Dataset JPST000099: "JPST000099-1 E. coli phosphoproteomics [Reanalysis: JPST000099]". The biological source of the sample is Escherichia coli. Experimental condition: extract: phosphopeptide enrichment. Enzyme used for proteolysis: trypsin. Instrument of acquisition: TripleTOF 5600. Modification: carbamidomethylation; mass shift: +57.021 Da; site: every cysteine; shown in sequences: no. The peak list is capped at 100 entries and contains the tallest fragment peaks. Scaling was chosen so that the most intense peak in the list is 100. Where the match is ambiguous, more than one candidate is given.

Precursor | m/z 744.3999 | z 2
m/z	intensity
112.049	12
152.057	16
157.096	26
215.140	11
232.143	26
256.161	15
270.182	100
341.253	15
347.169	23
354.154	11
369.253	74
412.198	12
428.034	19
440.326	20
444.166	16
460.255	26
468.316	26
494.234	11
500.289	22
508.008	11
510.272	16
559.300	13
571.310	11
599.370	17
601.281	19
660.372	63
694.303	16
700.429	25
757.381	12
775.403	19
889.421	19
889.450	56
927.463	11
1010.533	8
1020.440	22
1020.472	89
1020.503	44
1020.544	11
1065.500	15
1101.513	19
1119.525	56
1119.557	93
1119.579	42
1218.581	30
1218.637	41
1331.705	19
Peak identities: 232.143: y2; 347.169: y3; 460.255: y4; 660.372: y6; 775.403: y7; 889.450: y8; 1020.472: y9; 1119.557: y10; 1218.637: y11; 1331.705: y12; 157.096: b2; 270.182: b3; 369.253: b4; 468.316: b5; 599.370: b6; 757.381: y7-18; 1010.533: b10-18; 440.326: a5
Putative peptide: GVLVVMNDTVLDGR, high, 99%
Mods: none
Elemental formula: C63H110N18O21S
Calculated monoisotopic mass: 1486.7814 Da
Error: +2.6 ppm
Backbone bonds with an ion: 10 of 13
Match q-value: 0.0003
From protein: L-asparaginase 2 (ansB, P00805)
Position in protein: 167-180
Residues whose order the peaks leave open: G1-V2, T9-V10, G13-R14